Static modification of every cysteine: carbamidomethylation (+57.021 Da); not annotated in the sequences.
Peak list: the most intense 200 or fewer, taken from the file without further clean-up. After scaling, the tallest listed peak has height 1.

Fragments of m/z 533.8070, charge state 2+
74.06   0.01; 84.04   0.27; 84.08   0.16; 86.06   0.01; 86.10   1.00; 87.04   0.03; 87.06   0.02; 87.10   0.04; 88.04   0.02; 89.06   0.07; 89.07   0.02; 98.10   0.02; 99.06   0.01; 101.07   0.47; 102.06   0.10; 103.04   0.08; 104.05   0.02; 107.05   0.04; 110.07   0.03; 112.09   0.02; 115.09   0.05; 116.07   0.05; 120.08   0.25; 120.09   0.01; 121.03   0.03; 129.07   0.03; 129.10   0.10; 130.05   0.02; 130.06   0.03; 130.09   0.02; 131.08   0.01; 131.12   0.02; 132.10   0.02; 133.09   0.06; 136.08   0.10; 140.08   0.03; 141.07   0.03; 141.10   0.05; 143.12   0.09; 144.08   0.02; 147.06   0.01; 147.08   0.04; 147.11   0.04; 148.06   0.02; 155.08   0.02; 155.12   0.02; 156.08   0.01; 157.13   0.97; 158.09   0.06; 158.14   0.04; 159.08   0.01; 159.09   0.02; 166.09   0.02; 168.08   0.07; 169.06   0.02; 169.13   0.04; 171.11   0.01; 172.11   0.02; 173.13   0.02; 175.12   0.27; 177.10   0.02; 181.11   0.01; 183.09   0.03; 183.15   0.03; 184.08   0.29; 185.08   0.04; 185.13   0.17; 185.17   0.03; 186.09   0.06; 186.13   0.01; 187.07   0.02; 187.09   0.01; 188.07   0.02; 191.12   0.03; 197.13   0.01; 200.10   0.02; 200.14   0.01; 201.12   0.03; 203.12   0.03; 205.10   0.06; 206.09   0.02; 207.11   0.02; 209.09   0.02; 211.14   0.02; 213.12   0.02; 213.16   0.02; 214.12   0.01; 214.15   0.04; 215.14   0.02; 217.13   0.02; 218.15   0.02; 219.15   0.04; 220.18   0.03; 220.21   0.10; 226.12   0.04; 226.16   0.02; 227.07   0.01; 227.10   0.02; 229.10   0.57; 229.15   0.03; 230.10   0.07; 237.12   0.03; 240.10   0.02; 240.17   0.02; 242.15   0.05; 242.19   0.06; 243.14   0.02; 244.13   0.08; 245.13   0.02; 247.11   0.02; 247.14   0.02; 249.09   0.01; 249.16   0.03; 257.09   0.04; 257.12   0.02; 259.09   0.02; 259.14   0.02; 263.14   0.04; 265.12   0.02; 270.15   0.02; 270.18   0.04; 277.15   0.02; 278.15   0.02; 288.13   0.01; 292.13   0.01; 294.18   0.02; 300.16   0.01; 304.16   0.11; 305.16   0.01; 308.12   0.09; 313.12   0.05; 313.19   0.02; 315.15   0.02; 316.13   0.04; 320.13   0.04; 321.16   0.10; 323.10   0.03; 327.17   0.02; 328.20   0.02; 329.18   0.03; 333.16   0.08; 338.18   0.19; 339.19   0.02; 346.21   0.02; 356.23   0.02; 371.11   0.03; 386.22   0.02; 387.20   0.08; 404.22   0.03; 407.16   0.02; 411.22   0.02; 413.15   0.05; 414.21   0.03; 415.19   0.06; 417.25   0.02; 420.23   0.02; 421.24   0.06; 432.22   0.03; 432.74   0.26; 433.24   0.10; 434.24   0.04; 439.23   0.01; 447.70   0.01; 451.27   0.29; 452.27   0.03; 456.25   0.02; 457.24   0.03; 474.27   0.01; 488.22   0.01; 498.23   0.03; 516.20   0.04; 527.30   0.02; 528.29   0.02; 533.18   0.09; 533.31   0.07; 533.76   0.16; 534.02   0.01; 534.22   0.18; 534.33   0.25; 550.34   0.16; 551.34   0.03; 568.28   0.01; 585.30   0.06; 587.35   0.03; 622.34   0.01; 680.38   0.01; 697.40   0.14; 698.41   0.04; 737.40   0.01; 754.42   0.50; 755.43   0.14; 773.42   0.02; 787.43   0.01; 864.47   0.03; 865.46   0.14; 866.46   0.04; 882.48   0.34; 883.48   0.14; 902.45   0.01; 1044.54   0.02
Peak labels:
| m/z | ion |
|---|---|
| 84.04 | Q-17 immonium |
| 86.10 | L/I immonium |
| 87.10 | L/I immonium M+1 |
| 101.07 | Q immonium |
| 112.09 | R-17 immonium |
| 120.08 | F immonium |
| 136.08 | Y immonium |
| 157.13 | a2 |
| 158.09 | y1-17 |
| 158.14 | a2 M+1 |
| 175.12 | y1 |
| 177.10 | int GF-28 |
| 185.13 | b2 |
| 185.17 | int VI-28 |
| 186.09 | int QG |
| 186.13 | b2 M+1 |
| 205.10 | int GF |
| 213.16 | int VI |
| 214.15 | int IQ-28 |
| 219.15 | int FV-28 |
| 242.15 | int IQ |
| 247.14 | int FV |
| 249.16 | int IY-28 |
| 277.15 | int IY |
| 304.16 | int GFV |
| 313.19 | b3 |
| 321.16 | y2-17 |
| 333.16 | int QGF |
| 338.18 | y2 |
| 339.19 | y2 M+1 |
| 417.25 | int GFVI |
| 432.22 | int QGFV |
| 451.27 | y3 |
| 452.27 | y3 M+1 |
| 550.34 | y4 |
| 680.38 | y5-17 |
| 697.40 | y5 |
| 698.41 | y5 M+1 |
| 737.40 | y6-17 |
| 754.42 | y6 |
| 755.43 | y6 M+1 |
| 865.46 | y7-17 |
| 866.46 | y7-17 M+1 |
| 882.48 | y7 |
| 883.48 | y7 M+1 |
Suggested sequence: AIQGFVIYR - 0.99
PTMs: none
Molecular formula: C51H79N13O12
Monoisotopic mass: 1065.5971 Da
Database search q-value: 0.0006
Source protein: Ribosomal protein L15 (PF3D7_0415900, C0H4A6)
Precursor neutral mass: 1065.599 Da
Likely co-fragmented peptide: NKLNDLEDALQQAK/3 at m/z 533.95, with y1 147.11, y2 218.15, b2 243.14, y3 346.21, b3 356.23, b5 585.30, y5 587.35, y7 773.42

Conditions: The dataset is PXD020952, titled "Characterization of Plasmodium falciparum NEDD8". Sample: Plasmodium falciparum D10. The sample: strain: D10; material: asexual erythrocytic stage parasites (saponin-isolated); genotype: expressing HA-tagged PfNEDD8; treatment: anti-HA immunoprecipitation; medium: RPMI1640-albumax in human erythrocytes; time: asynchronous culture; extract: anti-HA immunoprecipitate, in-gel trypsin digest. Cleaved with trypsin. Setup: Q Exactive HF, HCD.